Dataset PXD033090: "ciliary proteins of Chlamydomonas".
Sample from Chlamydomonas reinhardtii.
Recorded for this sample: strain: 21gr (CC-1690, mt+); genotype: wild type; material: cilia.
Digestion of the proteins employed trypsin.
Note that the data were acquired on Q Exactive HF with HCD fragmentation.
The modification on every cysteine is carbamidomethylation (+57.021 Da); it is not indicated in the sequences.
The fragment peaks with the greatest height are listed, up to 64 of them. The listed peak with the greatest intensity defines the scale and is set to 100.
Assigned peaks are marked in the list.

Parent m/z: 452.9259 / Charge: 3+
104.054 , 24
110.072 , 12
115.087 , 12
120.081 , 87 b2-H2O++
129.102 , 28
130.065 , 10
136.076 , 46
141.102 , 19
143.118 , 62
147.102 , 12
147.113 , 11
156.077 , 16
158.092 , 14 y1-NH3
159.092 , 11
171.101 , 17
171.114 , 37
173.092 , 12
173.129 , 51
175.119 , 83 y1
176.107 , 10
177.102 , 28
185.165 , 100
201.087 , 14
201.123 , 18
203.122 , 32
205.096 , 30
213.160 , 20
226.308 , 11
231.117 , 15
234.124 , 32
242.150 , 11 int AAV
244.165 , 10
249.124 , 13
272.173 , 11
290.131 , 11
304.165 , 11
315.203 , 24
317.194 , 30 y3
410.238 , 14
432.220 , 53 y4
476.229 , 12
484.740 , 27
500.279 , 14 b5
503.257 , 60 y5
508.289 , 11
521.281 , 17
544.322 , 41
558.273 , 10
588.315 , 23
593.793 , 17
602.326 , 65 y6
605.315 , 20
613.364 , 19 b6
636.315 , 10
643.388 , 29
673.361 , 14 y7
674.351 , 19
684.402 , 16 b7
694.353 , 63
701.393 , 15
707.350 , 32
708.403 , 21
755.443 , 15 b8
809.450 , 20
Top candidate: KQTAALAAVADAAR
P(correct): 99%
Mods: none | Elemental formula: C57H101N19O19 | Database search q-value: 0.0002 | Protein's organism: Chlamydomonas reinhardtii